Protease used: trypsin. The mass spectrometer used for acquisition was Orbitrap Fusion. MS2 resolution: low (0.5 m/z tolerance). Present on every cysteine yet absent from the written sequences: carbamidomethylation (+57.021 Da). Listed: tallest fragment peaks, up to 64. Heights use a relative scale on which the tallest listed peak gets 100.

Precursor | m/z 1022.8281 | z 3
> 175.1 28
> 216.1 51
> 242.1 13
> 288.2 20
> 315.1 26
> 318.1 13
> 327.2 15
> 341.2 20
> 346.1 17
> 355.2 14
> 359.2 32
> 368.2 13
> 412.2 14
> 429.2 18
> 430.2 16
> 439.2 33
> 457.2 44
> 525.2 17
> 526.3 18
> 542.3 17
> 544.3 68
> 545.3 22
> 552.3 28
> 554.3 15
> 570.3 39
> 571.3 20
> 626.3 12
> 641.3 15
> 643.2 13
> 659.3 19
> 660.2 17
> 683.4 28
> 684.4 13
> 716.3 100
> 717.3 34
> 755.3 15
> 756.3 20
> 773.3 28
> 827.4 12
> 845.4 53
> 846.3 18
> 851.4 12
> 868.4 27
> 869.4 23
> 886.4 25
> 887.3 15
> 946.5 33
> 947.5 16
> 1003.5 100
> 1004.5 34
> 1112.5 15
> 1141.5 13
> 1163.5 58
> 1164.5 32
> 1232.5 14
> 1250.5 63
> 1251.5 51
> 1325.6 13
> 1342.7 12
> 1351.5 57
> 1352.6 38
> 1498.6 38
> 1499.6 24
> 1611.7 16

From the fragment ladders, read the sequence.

In neutral form, the 3+ precursor at m/z 1022.8281 has a mass of 3065.462 Da.

Series: y; read from: C-terminus; start: water plus a proton (19.018):
y1 175.1: +156.1 = R
y2 288.2: +113.1 = L/I
y3 359.2: +71.0 = A
y4 430.2: +71.0 = A
y5 544.3: +114.1 = N
y6 659.3: +115.0 = D
y7 716.3: +57.0 = G
y8 845.4: +129.1 = E
y9 946.5: +101.1 = T
y10 1003.5: +57.0 = G
y11 1163.5: +160.0 = C(+57.02)
y12 1250.5: +87.0 = S
y13 1351.5: +101.0 = T
y14 1498.6: +147.1 = F
y15 1611.7: +113.1 = L/I
Intact peptide (MH+) less the final y ion: 1454.8 = residues left unassigned

b series, read from the N-terminus, beginning at a proton (1.007):
b2 216.1: +215.1 = a gap consistent with K/Q + S, or N + T
b3 315.1: +99.0 = V
b5 457.2: +142.1 = a gap consistent with A + A
b6 570.3: +113.1 = L/I
b7 683.4: +113.1 = L/I
b9 868.4: +185.0 = a gap consistent with A + N, or G + K/Q
b11 1112.5: +244.1 = a gap consistent with D + E, or F + P, or L/I + M, or M(+15.99) + P
b13 1342.7: +230.2 = a gap consistent with D + D, or E + T, or M + V

Across the two ladders, b 1342.7 to the complement of y 1611.7: 113.1 = L/I

Result: <215.1>V<142.1>LL<185.0><244.1><230.2>LLFTSCGTEGDNAALR, incomplete where a mass is shown. Any L could be I.

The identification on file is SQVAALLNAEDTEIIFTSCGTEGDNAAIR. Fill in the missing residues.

215.1 = SQ (calculated 215.091)
142.1 = AA (calculated 142.074)
185.0 = NA (calculated 185.080)
244.1 = ED (calculated 244.070)
230.2 = TE (calculated 230.090)
Calculated mass 3065.461 Da; observed 3065.462 Da.

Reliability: 0.99
Peak labels:
y7	716.3
y10	1003.5
y5	544.3
y12	1250.5
y11	1163.5
y13	1351.5
y8	845.4
b2	216.1
y12 isotope	1251.5
b5	457.2
b6	570.3
y13 isotope	1352.6
y14	1498.6
y7 isotope	717.3
y10 isotope	1004.5
b5-H2O	439.2
y9	946.5
y11 isotope	1164.5
y3	359.2
y1	175.1
b6-H2O	552.3
b7	683.4
b9	868.4
b3	315.1
y14 isotope	1499.6
y5 isotope	545.3
y3-H2O	341.2
y2	288.2
y6	659.3
y8 isotope	846.3
a5	429.2
y5-H2O	526.3
a6	542.3
y9 isotope	947.5
y15	1611.7
y4	430.2
y6-H2O	641.3
b11	1112.5
y4-H2O	412.2
y12-H2O	1232.5
b7 isotope	684.4
b13-NH3	1325.6
b4-H2O	368.2
y8-H2O	827.4
b9-NH3	851.4
b13	1342.7